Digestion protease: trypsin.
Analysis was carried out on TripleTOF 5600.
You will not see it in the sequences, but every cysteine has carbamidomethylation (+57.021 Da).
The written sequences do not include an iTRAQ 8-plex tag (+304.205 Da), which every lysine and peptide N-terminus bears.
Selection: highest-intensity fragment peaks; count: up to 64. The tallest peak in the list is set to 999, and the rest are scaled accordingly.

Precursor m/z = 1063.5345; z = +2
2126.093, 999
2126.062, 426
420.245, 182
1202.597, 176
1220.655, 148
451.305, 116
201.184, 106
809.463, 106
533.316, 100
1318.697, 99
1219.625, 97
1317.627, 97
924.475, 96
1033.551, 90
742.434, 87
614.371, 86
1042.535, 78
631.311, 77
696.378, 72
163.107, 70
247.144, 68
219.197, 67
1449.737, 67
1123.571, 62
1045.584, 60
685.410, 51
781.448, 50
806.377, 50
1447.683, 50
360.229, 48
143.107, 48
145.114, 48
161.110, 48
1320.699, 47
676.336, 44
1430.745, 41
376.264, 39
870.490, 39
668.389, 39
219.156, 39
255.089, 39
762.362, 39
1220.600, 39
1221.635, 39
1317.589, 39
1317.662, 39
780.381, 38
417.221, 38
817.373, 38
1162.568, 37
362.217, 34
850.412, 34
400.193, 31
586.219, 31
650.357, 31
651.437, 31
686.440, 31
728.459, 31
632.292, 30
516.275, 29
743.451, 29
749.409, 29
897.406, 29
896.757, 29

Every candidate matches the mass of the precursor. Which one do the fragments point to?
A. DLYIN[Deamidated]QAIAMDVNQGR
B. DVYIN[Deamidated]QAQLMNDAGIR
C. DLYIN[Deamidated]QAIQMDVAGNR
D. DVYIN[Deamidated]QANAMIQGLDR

Answer: C
b and y ion matches: 9 for A, 1 for B, 13 for C and 1 for D.

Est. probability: 0.99
Fragment assignments: 400.193 (y4-NH3); 417.221 (y4); 420.245 (b1); 516.275 (y5); 533.316 (b2); 631.311 (y6); 668.389 (a3); 696.378 (b3); 762.362 (y7); 809.463 (b4); 924.475 (b5); 1123.571 (b7); 1202.597 (y11); 1219.625 (b8-NH3); 1317.627 (y12); 1430.745 (y13); 2126.062 (parent)